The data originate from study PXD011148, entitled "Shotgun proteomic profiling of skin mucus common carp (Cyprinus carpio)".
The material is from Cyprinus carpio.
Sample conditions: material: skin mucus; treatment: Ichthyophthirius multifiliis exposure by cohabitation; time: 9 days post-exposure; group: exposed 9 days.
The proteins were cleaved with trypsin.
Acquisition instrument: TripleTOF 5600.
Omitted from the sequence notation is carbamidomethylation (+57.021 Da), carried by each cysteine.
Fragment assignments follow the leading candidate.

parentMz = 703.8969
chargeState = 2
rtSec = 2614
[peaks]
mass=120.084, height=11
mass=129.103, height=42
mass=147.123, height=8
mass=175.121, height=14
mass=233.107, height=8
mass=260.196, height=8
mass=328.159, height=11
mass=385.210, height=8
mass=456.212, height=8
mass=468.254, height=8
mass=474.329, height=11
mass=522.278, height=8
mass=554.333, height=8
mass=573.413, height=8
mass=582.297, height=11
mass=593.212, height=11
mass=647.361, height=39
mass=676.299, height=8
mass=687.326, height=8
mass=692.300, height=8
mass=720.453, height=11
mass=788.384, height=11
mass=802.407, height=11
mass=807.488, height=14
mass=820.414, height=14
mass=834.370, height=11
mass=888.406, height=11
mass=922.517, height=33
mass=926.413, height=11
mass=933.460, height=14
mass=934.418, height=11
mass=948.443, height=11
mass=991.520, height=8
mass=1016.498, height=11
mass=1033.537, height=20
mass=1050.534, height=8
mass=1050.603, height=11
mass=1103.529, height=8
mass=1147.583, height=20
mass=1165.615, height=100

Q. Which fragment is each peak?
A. 129.103 -> y1-H2O; 260.196 -> y2; 468.254 -> b4-NH3; 474.329 -> y4; 582.297 -> b5-H2O; 647.361 -> y11++; 687.326 -> b6; 720.453 -> y6; 807.488 -> y7; 922.517 -> y8; 933.460 -> b8; 1016.498 -> b9-H2O; 1033.537 -> y9-NH3; 1050.603 -> y9; 1147.583 -> b10; 1165.615 -> y10

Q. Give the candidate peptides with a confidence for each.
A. IKDQDSFVTILK [firm]

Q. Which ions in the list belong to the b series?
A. b6, b8 and b10.